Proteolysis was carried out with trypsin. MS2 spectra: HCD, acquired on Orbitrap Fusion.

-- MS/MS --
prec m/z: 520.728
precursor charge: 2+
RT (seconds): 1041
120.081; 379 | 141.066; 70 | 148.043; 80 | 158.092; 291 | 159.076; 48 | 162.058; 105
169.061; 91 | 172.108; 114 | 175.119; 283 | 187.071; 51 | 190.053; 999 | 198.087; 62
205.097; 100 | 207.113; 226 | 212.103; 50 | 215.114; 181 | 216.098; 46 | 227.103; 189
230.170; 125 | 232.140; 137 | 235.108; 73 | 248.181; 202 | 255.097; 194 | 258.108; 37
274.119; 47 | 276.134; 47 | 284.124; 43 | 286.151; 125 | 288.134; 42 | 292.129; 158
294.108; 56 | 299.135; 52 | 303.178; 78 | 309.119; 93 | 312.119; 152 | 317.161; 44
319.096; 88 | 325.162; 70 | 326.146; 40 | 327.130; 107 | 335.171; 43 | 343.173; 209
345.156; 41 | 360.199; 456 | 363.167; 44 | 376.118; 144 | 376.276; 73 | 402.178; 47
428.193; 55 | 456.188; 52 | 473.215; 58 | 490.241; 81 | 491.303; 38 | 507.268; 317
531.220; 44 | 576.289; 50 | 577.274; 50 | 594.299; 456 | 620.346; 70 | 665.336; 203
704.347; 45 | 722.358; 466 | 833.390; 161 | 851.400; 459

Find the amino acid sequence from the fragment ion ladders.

A precursor at m/z 520.728 with charge 2+ means a neutral mass of 1039.441 Da.

The y series goes from the C-terminus, and its starting value is water plus a proton (19.018):
y1 175.119: +156.101 = R
y2 232.140: +57.021 = G
y3 303.178: +71.038 = A
y4 360.199: +57.021 = G
y5 507.268: +147.069 = F
y6 594.299: +87.031 = S
y7 665.336: +71.037 = A
y8 722.358: +57.022 = G
y9 851.400: +129.042 = E
Difference between MH+ and the last y ion: 189.05 = M(+15.99) with the terminal +42.01

For the b series, read from the N-terminus and start from a proton (1.007):
b1 190.053: +189.046 = M(+15.99) with the terminal +42.01
b2 319.096: +129.043 = E
b3 376.118: +57.022 = G

With a calculated mass of 1039.439 Da, [Acetyl]-M[Oxidation]EGASFGAGR is the matched peptide.

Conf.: confident
Annotated peaks:
* 175.119 = y1
* 232.140 = y2
* 303.178 = y3
* 360.199 = y4
* 507.268 = y5
* 594.299 = y6
* 665.336 = y7
* 722.358 = y8
* 851.400 = y9
* 190.053 = b1
* 319.096 = b2
* 376.118 = b3
* 158.092 = y1-NH3
* 215.114 = y2-NH3
* 286.151 = y3-NH3
* 343.173 = y4-NH3
* 490.241 = y5-NH3
* 576.289 = y6-H2O
* 577.274 = y6-NH3
* 704.347 = y8-H2O
* 833.390 = y9-H2O
* 255.097 = b2-CH4SO
* 312.119 = b3-CH4SO
* 162.058 = a1
* 141.066 = int. AS-H2O
* 159.076 = int. AS
* 169.061 = int. EG-H2O
* 187.071 = int. EG
* 198.087 = int. GAS-H2O
* 205.097 = int. FG
* 207.113 = int. SF-CO
* 216.098 = int. GAS
* 235.108 = int. SF
* 258.108 = int. EGA
* 274.119 = int. SFG-H2O
* 276.134 = int. FGA
* 292.129 = int. SFG
* 363.167 = int. GASF
* 120.081 = F immonium